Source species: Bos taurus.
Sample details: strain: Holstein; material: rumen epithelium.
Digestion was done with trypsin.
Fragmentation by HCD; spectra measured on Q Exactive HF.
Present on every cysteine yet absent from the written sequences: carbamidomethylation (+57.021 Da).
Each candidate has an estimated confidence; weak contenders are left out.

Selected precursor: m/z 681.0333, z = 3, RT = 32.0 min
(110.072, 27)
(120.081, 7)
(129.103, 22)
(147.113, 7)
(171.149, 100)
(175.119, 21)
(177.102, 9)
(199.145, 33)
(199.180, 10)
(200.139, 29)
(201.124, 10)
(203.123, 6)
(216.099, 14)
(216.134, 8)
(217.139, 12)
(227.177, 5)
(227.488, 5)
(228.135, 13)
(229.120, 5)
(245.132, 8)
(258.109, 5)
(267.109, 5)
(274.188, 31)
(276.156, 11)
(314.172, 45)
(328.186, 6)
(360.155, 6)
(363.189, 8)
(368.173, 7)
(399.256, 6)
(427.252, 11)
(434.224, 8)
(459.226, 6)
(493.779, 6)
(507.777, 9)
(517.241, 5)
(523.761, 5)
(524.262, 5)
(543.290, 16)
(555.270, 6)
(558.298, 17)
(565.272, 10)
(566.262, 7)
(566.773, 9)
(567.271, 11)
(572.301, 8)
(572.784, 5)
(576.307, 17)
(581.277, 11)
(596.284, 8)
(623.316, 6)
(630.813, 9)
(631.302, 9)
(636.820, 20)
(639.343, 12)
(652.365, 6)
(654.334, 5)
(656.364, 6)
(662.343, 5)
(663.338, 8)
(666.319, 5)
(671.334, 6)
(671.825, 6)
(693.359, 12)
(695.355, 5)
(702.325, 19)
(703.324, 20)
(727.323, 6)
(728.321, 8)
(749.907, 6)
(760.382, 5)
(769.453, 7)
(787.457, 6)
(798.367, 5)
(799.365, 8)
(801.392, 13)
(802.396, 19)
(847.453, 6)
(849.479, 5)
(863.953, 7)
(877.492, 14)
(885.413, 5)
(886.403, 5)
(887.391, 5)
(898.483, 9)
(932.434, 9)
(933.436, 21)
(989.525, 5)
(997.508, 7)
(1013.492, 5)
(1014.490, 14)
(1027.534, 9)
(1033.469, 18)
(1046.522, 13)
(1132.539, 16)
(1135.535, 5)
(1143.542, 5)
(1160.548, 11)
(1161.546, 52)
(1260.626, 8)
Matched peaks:
y1	175.119
y2	274.188
y5	543.290
y6	656.364
y7	769.453
y8	898.483
y9	1027.534
y13(2+)	695.355
b6	652.365
b9	877.492
b10(2+)	507.777
b11(2+)	572.301
b12(2+)	636.820
b13(2+)	693.359
b14(2+)	749.907
y6-NH3	639.343
b10-NH3	997.508
immonium H	110.072
Plausible peptides:
1) LRVPEGPGAHEELLPGDVR (99%)
Mods: none
Formula: C89H145N27O28
Error: +1.4 ppm
Share of listed intensity explained: 19%
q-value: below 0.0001
Order taken from the database: L1-G6, P7-A9, P15-D17
Probable second peptide in the scan: VVDLMVHMASKE, charge 2, m/z 679.85; its peaks: b2 199.145, y2 276.156, b3 314.172, y3 363.189, b4 427.252, y4 434.224, b5 558.298, y6 702.325, y7 801.392, y8 932.434, y10 1160.548